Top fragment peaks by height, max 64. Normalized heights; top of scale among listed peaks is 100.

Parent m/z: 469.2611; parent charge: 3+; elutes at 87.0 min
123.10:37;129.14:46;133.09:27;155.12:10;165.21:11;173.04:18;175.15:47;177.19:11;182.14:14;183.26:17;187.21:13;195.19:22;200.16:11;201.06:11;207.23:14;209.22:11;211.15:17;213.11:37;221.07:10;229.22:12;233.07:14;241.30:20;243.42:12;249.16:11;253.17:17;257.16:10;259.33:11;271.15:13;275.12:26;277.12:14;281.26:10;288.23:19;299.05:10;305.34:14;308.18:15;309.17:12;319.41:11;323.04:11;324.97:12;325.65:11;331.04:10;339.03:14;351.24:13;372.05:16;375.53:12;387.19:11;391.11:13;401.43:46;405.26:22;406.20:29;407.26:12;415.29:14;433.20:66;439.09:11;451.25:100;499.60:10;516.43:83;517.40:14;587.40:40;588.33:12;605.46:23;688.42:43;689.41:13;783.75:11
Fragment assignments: y1 at 175.15 | y2 at 288.23 | y4 at 516.43 | y5 at 587.40 | y6 at 688.42 | b2 at 200.16 | b2-H2O at 182.14 | y3 or y7(2+) at 401.43 | y4+i at 517.40 | y6+i at 689.41
Proposed peptides: {"AKFEELTADLLR": "98%"}
Formula: C63H104N16O20
Calculated monoisotopic mass: 1404.7613 Da
Share of listed intensity explained: 25%
Bonds covered: 6 of 11
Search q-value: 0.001
Protein match: Chaperone protein DnaK (dnaK, Q9RY23)
Location: 297-308
Species: Deinococcus radiodurans

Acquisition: Proteins were cut into peptides with trypsin. These are HCD spectra. Expect fragment mass errors of up to 0.5 m/z.